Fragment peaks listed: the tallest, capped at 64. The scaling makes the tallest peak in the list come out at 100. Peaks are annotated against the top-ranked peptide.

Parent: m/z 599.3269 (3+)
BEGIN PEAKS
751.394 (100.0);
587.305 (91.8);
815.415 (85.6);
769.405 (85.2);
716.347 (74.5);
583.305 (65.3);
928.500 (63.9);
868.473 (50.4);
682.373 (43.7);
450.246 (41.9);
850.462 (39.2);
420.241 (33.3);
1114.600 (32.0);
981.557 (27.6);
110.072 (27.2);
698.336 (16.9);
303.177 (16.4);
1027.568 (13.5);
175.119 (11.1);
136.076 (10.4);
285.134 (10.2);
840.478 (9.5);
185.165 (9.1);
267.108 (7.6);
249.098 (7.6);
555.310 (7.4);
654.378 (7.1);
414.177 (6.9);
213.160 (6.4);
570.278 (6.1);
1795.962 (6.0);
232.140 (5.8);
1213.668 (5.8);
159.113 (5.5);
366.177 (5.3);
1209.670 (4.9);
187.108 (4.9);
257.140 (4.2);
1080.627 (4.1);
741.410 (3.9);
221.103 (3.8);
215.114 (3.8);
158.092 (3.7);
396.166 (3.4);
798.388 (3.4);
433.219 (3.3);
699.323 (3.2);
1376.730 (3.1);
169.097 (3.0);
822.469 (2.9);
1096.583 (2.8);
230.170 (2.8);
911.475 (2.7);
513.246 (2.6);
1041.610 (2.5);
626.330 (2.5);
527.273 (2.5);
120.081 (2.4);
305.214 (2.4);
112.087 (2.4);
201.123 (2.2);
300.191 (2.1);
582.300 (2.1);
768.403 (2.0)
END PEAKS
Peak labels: 751.394 b4-H2O; 587.305 y5; 815.415 y7; 769.405 b4; 716.347 y6; 583.305 b2; 928.500 y8; 868.473 b5; 682.373 b3; 450.246 y4; 850.462 b5-H2O; 420.241 b1; 1114.600 y10; 981.557 b6; 110.072 H immonium; 698.336 y6-H2O; 303.177 y3; 1027.568 y9; 175.119 y1; 136.076 Y immonium; 285.134 internal HF; 840.478 a5; 185.165 internal VL-CO; 267.108 internal EH; 249.098 internal EH-H2O; 555.310 a2; 654.378 a3; 414.177 internal EHF; 213.160 internal VL; 570.278 y5-NH3; 1795.962 precursor; 232.140 y2; 1213.668 y11; 159.113 internal VS-CO; 366.177 internal VEH; 1209.670 b8; 187.108 internal VS; 257.140 internal HF-CO; 1080.627 b7; 741.410 a4; 215.114 y2-NH3; 158.092 y1-NH3; 396.166 internal EHF-H2O; 798.388 y7-NH3; 433.219 y4-NH3; 699.323 y6-NH3; 1376.730 y12; 169.097 internal VS-H2O; 1096.583 y10-H2O; 911.475 y8-NH3; 513.246 internal VEHF; 120.081 F immonium; 305.214 tag ion; 112.087 R-NH3 immonium; 300.191 internal SVL
Candidate: (+304.21)-DYVSVLVEHFAGR
Match probability: 0.99
Close rivals: -
Elemental formula: C76[13C]7H127N19[15N]2O23
Theoretical neutral mass: 1794.9589 Da
Error: -0.0 ppm
Cleavages seen: 12 of 12
Source protein: Sulfhydryl oxidase (QSOX1, A0A9F2WFE3)
Neutral mass: 1794.959 Da
Residues the ladder does not order: none

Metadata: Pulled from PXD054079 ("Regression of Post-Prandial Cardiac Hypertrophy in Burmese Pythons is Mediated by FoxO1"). The biological source of the sample is Python bivittatus. The peptides result from digestion with trypsin. Mass spectrometer: Q Exactive HF-X. Processing: isotope clusters collapsed and converted to charge 1; other peaks left as measured.